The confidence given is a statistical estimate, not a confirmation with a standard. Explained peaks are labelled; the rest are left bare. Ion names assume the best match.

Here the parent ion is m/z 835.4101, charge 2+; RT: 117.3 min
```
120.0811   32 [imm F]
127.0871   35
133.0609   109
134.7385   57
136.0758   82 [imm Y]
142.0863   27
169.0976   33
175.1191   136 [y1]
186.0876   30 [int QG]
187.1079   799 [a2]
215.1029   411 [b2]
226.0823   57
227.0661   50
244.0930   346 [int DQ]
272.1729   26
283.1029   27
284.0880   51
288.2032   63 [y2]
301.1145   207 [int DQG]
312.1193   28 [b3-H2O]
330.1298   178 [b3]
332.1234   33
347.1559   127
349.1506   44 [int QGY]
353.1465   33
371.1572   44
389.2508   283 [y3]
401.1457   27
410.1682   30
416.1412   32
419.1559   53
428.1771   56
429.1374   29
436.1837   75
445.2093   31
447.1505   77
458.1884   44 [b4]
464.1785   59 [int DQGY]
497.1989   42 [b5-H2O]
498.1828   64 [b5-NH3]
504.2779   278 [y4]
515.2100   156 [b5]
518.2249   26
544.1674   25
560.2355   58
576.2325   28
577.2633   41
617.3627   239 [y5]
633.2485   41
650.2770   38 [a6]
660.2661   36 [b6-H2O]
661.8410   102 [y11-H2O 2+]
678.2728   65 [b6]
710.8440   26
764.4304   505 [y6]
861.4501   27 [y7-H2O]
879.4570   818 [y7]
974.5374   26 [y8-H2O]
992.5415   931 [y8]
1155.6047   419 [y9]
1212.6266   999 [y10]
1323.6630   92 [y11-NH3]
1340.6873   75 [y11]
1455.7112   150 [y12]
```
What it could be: {"DVDQGYLDFLDTLR": "99%"}
Modifications: none | Theoretical neutral mass: 1668.7995 Da | Error: +3.7 ppm | Intensity explained: 85% | From protein: Amidophosphoribosyltransferase (purF, P0AG16) | Position in protein: 470-483 | Taxon: Escherichia coli | Order not shown by the fragments: D1-V2

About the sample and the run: The material is from Escherichia coli. Benchmark for protein-based stable isotope probing (Protein-SIP) algorithms. Escherichia coli was grown to near-complete labeling on M9 glucose in which 1% or 10% of the glucose was single-carbon (13C2) or fully labeled (13C1-6) 13C glucose, in triplicate cultures. Labeled cells were then mixed with unlabeled cells at fixed ratios (50% to 99% unlabeled) to test quantification of partial labeling. Sample details: strain: K-12; material: cell pellet; medium: M9 minimal medium with glucose. The proteins underwent trypsin digestion. Tandem mass spectra were obtained on Q Exactive Plus by means of HCD fragmentation.